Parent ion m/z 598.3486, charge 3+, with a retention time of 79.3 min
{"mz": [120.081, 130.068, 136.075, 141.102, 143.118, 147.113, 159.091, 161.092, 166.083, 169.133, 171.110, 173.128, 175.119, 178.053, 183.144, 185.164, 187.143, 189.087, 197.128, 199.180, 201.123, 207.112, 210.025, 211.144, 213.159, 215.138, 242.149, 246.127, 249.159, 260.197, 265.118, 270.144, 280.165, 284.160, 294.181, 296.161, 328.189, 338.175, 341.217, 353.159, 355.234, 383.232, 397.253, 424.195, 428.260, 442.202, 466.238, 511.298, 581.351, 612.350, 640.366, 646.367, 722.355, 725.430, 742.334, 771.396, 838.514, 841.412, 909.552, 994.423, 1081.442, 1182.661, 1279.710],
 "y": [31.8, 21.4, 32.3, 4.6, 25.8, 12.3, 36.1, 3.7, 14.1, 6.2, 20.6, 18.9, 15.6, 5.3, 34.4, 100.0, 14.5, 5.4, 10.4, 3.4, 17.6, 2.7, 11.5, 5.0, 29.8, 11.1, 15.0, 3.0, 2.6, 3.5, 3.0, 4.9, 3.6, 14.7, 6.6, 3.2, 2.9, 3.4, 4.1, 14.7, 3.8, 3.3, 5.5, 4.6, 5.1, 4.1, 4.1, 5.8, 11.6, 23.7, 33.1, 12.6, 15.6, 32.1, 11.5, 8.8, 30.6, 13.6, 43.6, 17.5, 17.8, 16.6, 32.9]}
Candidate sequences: {"LVTSLPSWALLTNHLK": "confident"}
Modifications: none | Molecular formula: C84H137N21O22 | Calculated mass: 1792.0247 Da | Error: -0.4 ppm | Cleavages seen: 11 of 15 | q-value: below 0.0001 | From protein: Sal-like protein 2 (Sall2, Q9QX96) | Measured neutral mass: 1792.024 Da
Annotation: 147.11: y1, 159.09: imm(W), 161.09: TS-CO internal, 173.13: VT-CO internal, 185.16: a2, 187.14: LT-CO internal, 189.09: TS internal, 197.13: LT-H2O internal, 201.12: VT internal, 211.14: LP internal, 213.16: b2, 215.14: LT internal, 260.20: y2, 353.16: TNH internal, 383.23: b4-H2O, 397.25: y3, 466.24: LTNH internal, 511.30: y4, 612.35: y5, 640.37: y11++, 725.43: y6, 838.51: y7, 909.55: y8, 1182.66: y10, 1279.71: y11

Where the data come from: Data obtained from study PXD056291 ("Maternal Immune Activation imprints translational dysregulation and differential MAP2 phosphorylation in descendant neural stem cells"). Sample origin: Mus musculus. Urea lysis, DTT/IAM, trypsin bead digestion, desalting and TiO2 phosphopeptide enrichment on AssayMAP Bravo; nanoLC (90 min gradient) on Q Exactive Plus, data-dependent HCD. Sample details: material: neural stem cell line from fetal forebrain. Digestion: trypsin.